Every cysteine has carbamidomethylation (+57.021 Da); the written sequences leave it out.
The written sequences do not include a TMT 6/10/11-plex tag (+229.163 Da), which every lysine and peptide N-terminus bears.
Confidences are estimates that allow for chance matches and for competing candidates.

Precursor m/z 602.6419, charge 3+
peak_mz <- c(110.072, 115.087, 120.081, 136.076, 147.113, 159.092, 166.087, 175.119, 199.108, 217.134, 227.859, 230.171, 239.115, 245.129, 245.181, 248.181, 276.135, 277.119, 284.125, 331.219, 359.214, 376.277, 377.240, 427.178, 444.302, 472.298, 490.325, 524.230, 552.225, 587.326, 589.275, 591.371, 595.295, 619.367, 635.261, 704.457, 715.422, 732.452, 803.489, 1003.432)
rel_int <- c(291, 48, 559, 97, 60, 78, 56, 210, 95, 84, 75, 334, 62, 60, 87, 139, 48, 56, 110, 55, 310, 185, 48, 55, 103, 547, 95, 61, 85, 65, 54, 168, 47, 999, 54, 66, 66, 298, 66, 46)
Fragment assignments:
166.087	y1+ +F
589.275	y5+
1003.432	y9+
359.214	b1+ +E
472.298	b2+ +L
619.367	b3+ +F
732.452	b4+ +I
803.489	b5+ +A
276.135	y2-H2O+
277.119	y2-NH3+
331.219	a1+
444.302	a2+
591.371	a3+
704.457	a4+
239.115	int(HT)
284.125	int(PEG)
427.178	int(GMHT)
552.225	int(PEGMH)
110.072	H immonium
120.081	F immonium
230.171	tag ion
Peptide call: ELFIAPEGMHTGQF
Est. probability: 99%
Runners-up: none close
Calculated mass: 1804.9021 Da; Intensity explained: 73%; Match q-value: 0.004

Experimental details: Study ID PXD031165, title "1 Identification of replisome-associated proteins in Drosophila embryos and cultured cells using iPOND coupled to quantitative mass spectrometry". Taxon: Drosophila melanogaster. Experimental condition: extract: iPOND streptavidin pull-down of EdU-labelled nascent chromatin; multiplexed conditions: EdU pulse and thymidine chase replicates. Proteolytic enzyme: trypsin. The spectra were recorded with HCD fragmentation.